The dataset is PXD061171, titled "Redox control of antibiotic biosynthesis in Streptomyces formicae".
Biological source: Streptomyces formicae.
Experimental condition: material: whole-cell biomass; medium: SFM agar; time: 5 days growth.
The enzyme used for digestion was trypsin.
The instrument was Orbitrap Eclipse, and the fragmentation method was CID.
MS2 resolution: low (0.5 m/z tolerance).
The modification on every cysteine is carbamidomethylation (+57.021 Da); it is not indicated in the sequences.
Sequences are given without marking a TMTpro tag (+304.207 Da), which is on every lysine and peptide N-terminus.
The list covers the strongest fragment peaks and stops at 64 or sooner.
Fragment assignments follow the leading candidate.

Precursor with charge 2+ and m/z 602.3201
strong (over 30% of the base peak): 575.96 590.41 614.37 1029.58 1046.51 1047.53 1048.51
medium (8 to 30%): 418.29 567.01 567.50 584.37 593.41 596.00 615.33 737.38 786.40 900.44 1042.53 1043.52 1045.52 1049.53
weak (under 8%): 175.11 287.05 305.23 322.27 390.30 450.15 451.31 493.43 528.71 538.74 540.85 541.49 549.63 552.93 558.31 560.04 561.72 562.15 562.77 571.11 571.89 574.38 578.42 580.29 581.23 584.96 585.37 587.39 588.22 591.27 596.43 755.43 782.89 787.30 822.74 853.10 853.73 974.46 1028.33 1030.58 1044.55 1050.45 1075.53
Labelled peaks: 175.11 [y1], 390.30 [a1], 418.29 [b1], 590.41 [b3], 591.27 [b3 isotope], 593.41 [p-H2O++], 596.43 [y4-H2O], 614.37 [y4], 615.33 [y4 isotope], 737.38 [b4], 786.40 [y6], 787.30 [y6 isotope], 900.44 [b5], 1029.58 [b6], 1030.58 [b6 isotope]
First choice: IGDFYER (almost certain, 98%)
Mods: only the fixed ones
Molecular formula: C49[13C]7H83N11[15N]2O16
Share of listed intensity explained: 45%
Bond coverage: 5 of 6
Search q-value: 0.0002
Precursor neutral mass: 1202.626 Da
Order taken from the database: G2-D3